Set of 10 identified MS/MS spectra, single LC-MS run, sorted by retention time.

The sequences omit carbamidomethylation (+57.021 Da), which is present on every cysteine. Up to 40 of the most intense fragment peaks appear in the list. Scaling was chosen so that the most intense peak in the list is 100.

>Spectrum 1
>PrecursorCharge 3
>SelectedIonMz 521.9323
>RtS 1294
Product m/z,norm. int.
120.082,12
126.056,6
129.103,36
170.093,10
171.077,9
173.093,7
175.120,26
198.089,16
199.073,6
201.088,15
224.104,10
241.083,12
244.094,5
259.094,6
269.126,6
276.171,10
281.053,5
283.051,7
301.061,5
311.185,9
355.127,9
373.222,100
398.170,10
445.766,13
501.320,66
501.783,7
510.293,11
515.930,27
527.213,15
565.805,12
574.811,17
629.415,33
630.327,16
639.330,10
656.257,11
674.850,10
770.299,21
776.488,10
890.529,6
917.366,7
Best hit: QSAEEENFKKPTR, confident
Molecular formula: C66H106N20O24; Theoretical neutral mass: 1562.7689 Da; Taxon: Homo sapiens; Neutral mass: 1562.775 Da; Order taken from the database: Q1-S2
Assigned peaks: 373.222 y3; 501.320 y4; 629.415 y5; 515.930 parent-H2O 3+; 175.120 y1; 770.299 b7-H2O; 574.811 y9 2+; 630.327 y10-H2O 2+; 198.089 b2-H2O; 201.088 int. AE; 527.213 b5-H2O; 445.766 y7 2+; 565.805 y9-H2O 2+; 120.082 immonium F; 241.083 int. EE-H2O; 656.257 b6-H2O; 510.293 y8 2+; 398.170 b4-H2O; 276.171 y2; 639.330 y10 2+; 674.850 y11 2+; 776.488 y6; 501.783 y8-NH3 2+; 917.366 b8-H2O; 173.093 int. AE-CO; 199.073 b2-NH3; 890.529 y7; 259.094 int. EE; 269.126 b3-H2O; 244.094 int. EN

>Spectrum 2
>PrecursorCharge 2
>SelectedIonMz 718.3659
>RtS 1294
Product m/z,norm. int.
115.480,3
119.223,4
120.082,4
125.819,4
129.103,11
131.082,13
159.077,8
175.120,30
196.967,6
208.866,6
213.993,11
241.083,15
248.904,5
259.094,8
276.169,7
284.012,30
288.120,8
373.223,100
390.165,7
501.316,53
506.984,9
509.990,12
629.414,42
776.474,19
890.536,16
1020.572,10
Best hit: SAEEENFKKPTR, confident
Molecular formula: C61H98N18O22; Theoretical neutral mass: 1434.7103 Da; Taxon: Homo sapiens; Neutral mass: 1434.717 Da; Order taken from the database: S1-A2
Assigned peaks: 373.223 y3; 501.316 y4; 629.414 y5; 175.120 y1; 776.474 y6; 890.536 y7; 241.083 int. EE-H2O; 131.082 a2; 288.120 b3; 159.077 b2; 259.094 int. EE; 276.169 y2; 120.082 immonium F

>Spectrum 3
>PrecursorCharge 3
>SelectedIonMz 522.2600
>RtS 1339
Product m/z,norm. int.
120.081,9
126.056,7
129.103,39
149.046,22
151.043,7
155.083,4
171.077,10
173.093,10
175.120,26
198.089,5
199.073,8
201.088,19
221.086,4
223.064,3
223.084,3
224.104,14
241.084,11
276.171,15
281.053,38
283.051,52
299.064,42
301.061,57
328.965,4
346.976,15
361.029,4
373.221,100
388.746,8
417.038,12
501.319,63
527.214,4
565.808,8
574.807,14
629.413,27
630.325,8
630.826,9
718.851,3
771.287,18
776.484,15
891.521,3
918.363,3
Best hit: QSAEEEN(deam)FKKPTR, confident
Molecular formula: C66H105N19O25; Theoretical neutral mass: 1563.7529 Da; Taxon: Homo sapiens; Neutral mass: 1563.758 Da; Order taken from the database: S2-E6
Assigned peaks: 373.221 y3; 501.319 y4; 629.413 y5; 175.120 y1; 201.088 int. AE; 771.287 b7-H2O; 276.171 y2; 776.484 y6; 173.093 int. AE-CO; 120.081 immonium F; 630.826 y10-H2O 2+; 199.073 b2-NH3; 388.746 y6 2+; 198.089 b2-H2O; 527.214 b5-H2O; 718.851 y12 2+; 891.521 y7; 918.363 b8-H2O

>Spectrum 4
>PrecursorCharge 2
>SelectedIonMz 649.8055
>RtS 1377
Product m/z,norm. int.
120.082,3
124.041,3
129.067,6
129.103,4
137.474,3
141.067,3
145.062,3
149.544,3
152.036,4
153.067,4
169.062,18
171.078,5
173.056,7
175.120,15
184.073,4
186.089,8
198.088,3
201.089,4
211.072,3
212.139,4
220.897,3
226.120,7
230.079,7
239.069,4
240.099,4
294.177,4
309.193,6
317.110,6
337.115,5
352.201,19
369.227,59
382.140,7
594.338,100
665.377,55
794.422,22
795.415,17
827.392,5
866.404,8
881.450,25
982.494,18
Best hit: DGGSTSEAPQPPR, confident
Molecular formula: C52H83N17O22; Theoretical neutral mass: 1297.5899 Da; Taxon: Homo sapiens; Neutral mass: 1297.596 Da; Order taken from the database: D1-G2, P9-Q10
Assigned peaks: 594.338 y5; 369.227 y3; 665.377 y6; 881.450 y8; 794.422 y7; 352.201 y3-NH3; 982.494 y9; 175.120 y1; 173.056 b2; 230.079 b3; 226.120 int. PQ; 317.110 b4; 201.089 int. EA; 145.062 a2

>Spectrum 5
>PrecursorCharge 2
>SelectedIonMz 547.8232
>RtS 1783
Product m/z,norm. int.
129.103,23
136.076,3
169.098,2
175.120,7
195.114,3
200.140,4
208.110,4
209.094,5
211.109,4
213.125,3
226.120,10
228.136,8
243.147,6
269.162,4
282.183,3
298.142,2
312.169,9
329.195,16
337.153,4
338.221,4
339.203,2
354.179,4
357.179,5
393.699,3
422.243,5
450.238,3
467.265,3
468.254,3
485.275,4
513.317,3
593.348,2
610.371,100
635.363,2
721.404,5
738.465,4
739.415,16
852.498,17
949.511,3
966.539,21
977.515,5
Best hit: KNLEPALPGR, confident
Molecular formula: C48H83N15O14; Theoretical neutral mass: 1093.6244 Da; Taxon: Homo sapiens; Neutral mass: 1093.632 Da; Order taken from the database: A6-L7, P8-G9
Assigned peaks: 610.371 y6; 966.539 y9; 852.498 y8; 739.415 y7; 329.195 y3; 226.120 b2-NH3; 312.169 y3-NH3; 228.136 int. NL; 175.120 y1; 243.147 b2; 721.404 y7-H2O; 357.179 int. NLE; 338.221 b3-H2O; 200.140 int. NL-CO; 485.275 b4; 467.265 b4-H2O; 949.511 y9-NH3; 282.183 int. PAL; 513.317 y5; 169.098 int. PA; 593.348 y6-NH3; 298.142 int. EPA; 339.203 b3-NH3

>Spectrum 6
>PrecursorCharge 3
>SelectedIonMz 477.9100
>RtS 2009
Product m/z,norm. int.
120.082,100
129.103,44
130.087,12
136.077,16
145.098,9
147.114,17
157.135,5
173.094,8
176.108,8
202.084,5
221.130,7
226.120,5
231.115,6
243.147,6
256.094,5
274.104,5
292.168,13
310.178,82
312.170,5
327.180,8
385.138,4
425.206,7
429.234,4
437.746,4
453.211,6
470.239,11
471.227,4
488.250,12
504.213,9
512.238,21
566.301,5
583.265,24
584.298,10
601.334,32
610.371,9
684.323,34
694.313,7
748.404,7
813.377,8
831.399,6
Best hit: KNSASLFTASDYK, confident
Molecular formula: C63H98N16O22; Theoretical neutral mass: 1430.7042 Da; Taxon: Homo sapiens; Neutral mass: 1430.708 Da; Order taken from the database: K1-N2, S3-S5, T8-A9
Assigned peaks: 120.082 immonium F; 310.178 y2; 129.103 y1-H2O; 684.323 y6; 601.334 b6; 512.238 y4; 147.114 y1; 136.077 immonium Y; 292.168 b6-H2O 2+; 130.087 y1-NH3; 488.250 b5; 470.239 b5-H2O; 145.098 int. TA-CO; 813.377 y7-H2O; 173.094 int. TA; 748.404 b7; 425.206 y3; 243.147 b2; 831.399 y7; 274.104 int. ASD; 256.094 int. ASD-H2O; 202.084 int. NS; 226.120 b2-NH3; 312.170 b3-H2O; 471.227 b5-NH3

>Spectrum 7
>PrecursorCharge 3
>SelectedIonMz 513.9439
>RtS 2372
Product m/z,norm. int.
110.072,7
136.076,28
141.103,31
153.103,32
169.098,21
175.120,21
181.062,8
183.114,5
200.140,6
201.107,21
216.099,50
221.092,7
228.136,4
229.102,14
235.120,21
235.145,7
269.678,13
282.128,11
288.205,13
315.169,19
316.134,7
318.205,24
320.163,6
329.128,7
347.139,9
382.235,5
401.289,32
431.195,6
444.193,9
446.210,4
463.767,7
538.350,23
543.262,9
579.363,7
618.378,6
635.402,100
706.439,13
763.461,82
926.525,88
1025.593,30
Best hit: APMSQVYGAPHLLR, confident
Molecular formula: C69H110N20O18S; Theoretical neutral mass: 1538.8028 Da; Neutral mass: 1538.810 Da; Order taken from the database: A1-P2, M3-Q5
Assigned peaks: 635.402 y5; 926.525 y8; 763.461 y7; 216.099 int. SQ; 401.289 y3; 141.103 a2; 1025.593 y9; 136.076 immonium Y; 318.205 y5 2+; 538.350 y4; 235.120 int. PH; 169.098 b2; 175.120 y1; 201.107 int. PM-CO; 315.169 int. SQV; 229.102 int. PM; 288.205 y2; 269.678 y4 2+; 706.439 y6; 282.128 b3-H2O; 444.193 int. PMSQ; 347.139 int. MSQ; 543.262 int. PMSQV; 463.767 y8 2+; 221.092 int. YG; 329.128 int. MSQ-H2O; 110.072 immonium H; 316.134 int. PMS; 200.140 int. QV-CO; 320.163 int. VYG; 618.378 y5-NH3; 382.235 y7 2+; 446.210 int. MSQV; 228.136 int. QV

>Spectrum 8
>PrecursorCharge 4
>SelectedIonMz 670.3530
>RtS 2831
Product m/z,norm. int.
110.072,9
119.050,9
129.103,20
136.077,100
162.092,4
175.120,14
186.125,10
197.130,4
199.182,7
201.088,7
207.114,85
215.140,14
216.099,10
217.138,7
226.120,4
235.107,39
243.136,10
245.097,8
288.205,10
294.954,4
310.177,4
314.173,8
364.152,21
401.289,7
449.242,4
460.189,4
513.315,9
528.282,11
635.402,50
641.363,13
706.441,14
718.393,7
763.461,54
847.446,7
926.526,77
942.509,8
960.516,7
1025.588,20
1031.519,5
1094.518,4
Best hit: YAEILLAHPDAPM(ox)SQVYGAPHLLR, fairly confident
Molecular formula: C122H188N32O34S; Theoretical neutral mass: 2677.3686 Da; Taxon: Homo sapiens; Neutral mass: 2677.383 Da; Order taken from the database: Y1-A2, I4-Q15, P20-H21
Assigned peaks: 136.077 immonium Y; 207.114 a2; 926.526 y8; 763.461 y7; 635.402 y5; 235.107 b2; 364.152 b3; 1025.588 y9; 215.140 int. EI-CO; 706.441 y6; 175.120 y1; 216.099 int. SQ; 288.205 y2; 243.136 int. EI; 110.072 immonium H; 245.097 int. PM(ox); 314.173 int. AEI; 401.289 y3; 201.088 int. AE; 460.189 int. PM(ox)SQ; 226.120 int. GAP

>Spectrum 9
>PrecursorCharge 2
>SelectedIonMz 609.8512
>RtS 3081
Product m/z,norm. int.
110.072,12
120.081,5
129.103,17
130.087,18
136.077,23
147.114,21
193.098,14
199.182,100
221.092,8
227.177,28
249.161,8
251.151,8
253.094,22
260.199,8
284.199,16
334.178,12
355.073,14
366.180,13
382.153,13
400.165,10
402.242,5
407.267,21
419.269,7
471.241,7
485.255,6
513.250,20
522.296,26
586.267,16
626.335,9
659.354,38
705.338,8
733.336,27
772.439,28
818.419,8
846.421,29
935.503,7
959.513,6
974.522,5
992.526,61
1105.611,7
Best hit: LLGYLHDFLK, confident
Molecular formula: C60H91N13O14; Theoretical neutral mass: 1217.6808 Da; Taxon: Homo sapiens; Neutral mass: 1217.688 Da; Order taken from the database: none
Assigned peaks: 199.182 a2; 992.526 y8; 659.354 y5; 772.439 y6; 227.177 b2; 522.296 y4; 136.077 immonium Y; 253.094 int. HD; 407.267 y3; 147.114 y1; 513.250 int. LHDF; 130.087 y1-NH3; 129.103 y1-H2O; 284.199 b3; 193.098 int. GY-CO; 366.180 int. LHD; 110.072 immonium H; 334.178 int. LGY; 400.165 int. HDF; 251.151 int. LH; 221.092 int. GY; 260.199 y2; 935.503 y7; 471.241 int. GYLH; 1105.611 y9; 959.513 b8; 120.081 immonium F; 974.522 y8-H2O

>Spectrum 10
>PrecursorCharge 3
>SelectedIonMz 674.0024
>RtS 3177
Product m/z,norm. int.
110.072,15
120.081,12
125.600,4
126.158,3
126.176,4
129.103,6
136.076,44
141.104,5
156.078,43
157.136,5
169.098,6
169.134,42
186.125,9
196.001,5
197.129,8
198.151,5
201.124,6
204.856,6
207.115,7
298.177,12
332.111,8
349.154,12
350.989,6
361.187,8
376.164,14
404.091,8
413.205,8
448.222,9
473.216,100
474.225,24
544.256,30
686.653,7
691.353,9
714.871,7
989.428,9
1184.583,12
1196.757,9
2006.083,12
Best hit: YANVFLQPVTDDIAPGYH, fairly confident
Molecular formula: C94H134N22O28; Theoretical neutral mass: 2018.9738 Da; Taxon: Homo sapiens; Neutral mass: 2018.985 Da; Order taken from the database: Y1-N3, F5-I13, G16-Y17
Assigned peaks: 473.216 y4; 136.076 immonium Y; 156.078 y1; 169.134 int. PV-CO; 544.256 y5; 110.072 immonium H; 376.164 y3; 298.177 int. PVT; 349.154 b3; 120.081 immonium F; 691.353 b6-NH3; 448.222 b4; 413.205 int. PVTD; 197.129 int. PV; 332.111 int. TDD; 361.187 int. NVF; 207.115 a2; 169.098 int. AP; 201.124 int. VT; 141.104 int. AP-CO

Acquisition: Sample species: Homo sapiens. MS2 fragmentation method: HCD.